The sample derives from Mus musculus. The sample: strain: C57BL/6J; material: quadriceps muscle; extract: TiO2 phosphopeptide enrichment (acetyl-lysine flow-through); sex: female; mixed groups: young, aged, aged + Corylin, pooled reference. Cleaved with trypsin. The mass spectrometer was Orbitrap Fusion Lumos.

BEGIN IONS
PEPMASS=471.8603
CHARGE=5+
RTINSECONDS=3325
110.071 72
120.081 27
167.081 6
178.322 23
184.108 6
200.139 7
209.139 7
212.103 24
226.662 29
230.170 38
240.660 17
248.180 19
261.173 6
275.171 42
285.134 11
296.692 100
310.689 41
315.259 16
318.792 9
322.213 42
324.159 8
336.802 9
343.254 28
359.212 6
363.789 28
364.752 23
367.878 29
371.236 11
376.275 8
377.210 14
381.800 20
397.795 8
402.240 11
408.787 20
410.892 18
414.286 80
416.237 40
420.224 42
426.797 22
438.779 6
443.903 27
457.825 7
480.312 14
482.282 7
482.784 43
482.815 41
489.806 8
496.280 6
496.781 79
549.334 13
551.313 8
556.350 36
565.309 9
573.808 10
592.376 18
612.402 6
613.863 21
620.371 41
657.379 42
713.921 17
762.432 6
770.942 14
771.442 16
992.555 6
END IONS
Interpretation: (tmt)-LHS(ph)APNLSDFHVVRPK(tmt)
ID confidence: confident
Modifications: a TMT 6/10/11-plex tag on the N-terminus, phosphorylation on S3 and a TMT 6/10/11-plex tag on K16 | Formula: C98[13C]8H170N27[15N]2O29P | Calculated monoisotopic mass: 2354.2666 Da | Share of listed intensity explained: 56% | Cleavages seen: 12 of 15 | Protein: Serine/threonine-protein kinase ULK1 (Ulk1, O70405) | Neutral mass: 2354.265 Da
Annotated peaks: 110.071 (imm(H)), 120.081 (imm(F)), 184.108 (internal PN-CO), 212.103 (internal PN), 230.170 (tag ion), 240.660 (b2^2), 275.171 (b3-H3PO4^2), 285.134 (internal FH), 310.689 (b4-H3PO4^2), 315.259 (a1), 322.213 (y6^3), 324.159 (b3^2), 343.254 (b1), 359.212 (b5-H3PO4^2), 364.752 (y4^2), 371.236 (y7^3), 376.275 (y1), 414.286 (y5^2), 416.237 (b6-H3PO4^2), 480.312 (b2), 482.815 (y6^2), 549.334 (b3-H3PO4), 556.350 (y7^2), 573.808 (b9-H3PO4^2), 612.402 (y3-NH3), 613.863 (y8^2), 620.371 (b4-H3PO4), 657.379 (y9^2), 713.921 (y10^2), 762.432 (y11-NH3^2), 770.942 (y11^2), 771.442 (y11^2 13C)